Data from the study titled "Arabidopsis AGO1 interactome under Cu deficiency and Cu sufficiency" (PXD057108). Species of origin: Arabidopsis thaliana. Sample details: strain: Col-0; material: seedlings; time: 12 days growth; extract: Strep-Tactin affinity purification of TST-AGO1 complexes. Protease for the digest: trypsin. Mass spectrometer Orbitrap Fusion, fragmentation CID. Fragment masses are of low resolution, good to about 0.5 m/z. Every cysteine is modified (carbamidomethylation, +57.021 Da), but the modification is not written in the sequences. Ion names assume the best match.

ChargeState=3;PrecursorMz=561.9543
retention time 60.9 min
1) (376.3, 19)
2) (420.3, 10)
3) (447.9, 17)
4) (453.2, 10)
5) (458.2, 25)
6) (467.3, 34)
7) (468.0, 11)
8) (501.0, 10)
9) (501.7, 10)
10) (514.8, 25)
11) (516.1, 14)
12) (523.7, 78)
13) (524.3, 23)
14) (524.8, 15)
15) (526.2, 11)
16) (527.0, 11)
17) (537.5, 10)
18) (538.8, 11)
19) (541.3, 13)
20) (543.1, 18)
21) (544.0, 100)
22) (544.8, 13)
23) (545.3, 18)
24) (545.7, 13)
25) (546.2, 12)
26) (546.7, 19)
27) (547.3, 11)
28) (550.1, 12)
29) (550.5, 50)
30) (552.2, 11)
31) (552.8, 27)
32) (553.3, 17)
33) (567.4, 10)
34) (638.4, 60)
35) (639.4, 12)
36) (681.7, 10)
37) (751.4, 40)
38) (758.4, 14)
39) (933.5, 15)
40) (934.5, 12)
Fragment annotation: y3 +WSK (420.3); y4 +F (567.4); y5 +A (638.4); y6 +L (751.4); y6++ (376.3); b8 (933.5); b8++ (467.3); b9++ +L (523.7); b10-H2O++ (550.5); y5 13C (639.4)
Interpretation: CEKLDSSILAFWSK, 0.90
PTMs: only the fixed ones
Formula: C76H118N18O23S
Theoretical neutral mass: 1682.8338 Da
Precursor error: +4.3 ppm
Explained intensity: 39%
Bonds covered: 4 of 13
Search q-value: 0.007
Precursor neutral mass: 1682.841 Da
Order not fixed by the main ion series: C1-I8, W12-K14